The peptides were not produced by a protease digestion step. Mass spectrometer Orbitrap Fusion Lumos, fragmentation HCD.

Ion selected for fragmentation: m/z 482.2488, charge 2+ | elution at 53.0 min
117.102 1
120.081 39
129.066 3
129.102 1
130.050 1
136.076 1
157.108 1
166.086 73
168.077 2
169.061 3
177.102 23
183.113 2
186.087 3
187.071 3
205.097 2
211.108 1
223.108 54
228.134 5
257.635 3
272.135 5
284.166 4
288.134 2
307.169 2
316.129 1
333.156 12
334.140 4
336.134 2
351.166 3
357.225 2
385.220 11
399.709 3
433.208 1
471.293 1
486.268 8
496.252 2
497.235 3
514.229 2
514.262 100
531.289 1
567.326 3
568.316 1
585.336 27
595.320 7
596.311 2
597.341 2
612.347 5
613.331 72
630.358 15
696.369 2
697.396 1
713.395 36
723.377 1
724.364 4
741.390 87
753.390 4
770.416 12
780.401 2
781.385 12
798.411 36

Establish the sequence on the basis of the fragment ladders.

From precursor m/z 482.2488 and charge 2+, the neutral mass comes to 962.483 Da.

y series from the C-terminal end, starting value H2O + H+ (19.018):
y1 166.086: +147.068 = F
y2 223.108: +57.022 = G
y3 351.166: +128.058 = Q
From the last y ion to the whole peptide (MH+): 612.32 = an unresolved gap

b series read N-terminus first; origin at a proton (1.007):
b2 272.135: +271.128 = a gap that fits D + R (order open)
b3 385.220: +113.085 = L/I
b4 514.262: +129.042 = E
b5 613.331: +99.069 = V
b6 741.390: +128.059 = Q
b7 798.411: +57.021 = G
Going from the last b ion to the whole peptide (MH+ minus water): 147.07 = F

From these steps alone: <gap 271.128>LEVQGF. L = Leu or Ile.

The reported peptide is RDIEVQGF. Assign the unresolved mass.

Gap 271.128 -> RD (271.128)
Total: 962.482 Da calculated, 962.483 Da from the precursor.

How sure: very strong
Annotated peaks:
imm(F)	120.081
y1	166.086
internal-QG	186.087
y2-H2O	205.097
y2	223.108
internal-VQ	228.134
b4++	257.635
b2	272.135
b5++	307.169
y3-H2O	333.156
y3-NH3	334.140
y3	351.166
a3	357.225
b3	385.220
b7++	399.709
y4-NH3	433.208
a4	486.268
b4-H2O	496.252
b4-NH3	497.235
b4	514.262
a5	585.336
b5-H2O	595.320
b5	613.331
a6	713.395
b6-H2O	723.377
b6-NH3	724.364
b6	741.390
a7	770.416
b7-H2O	780.401
b7-NH3	781.385
b7	798.411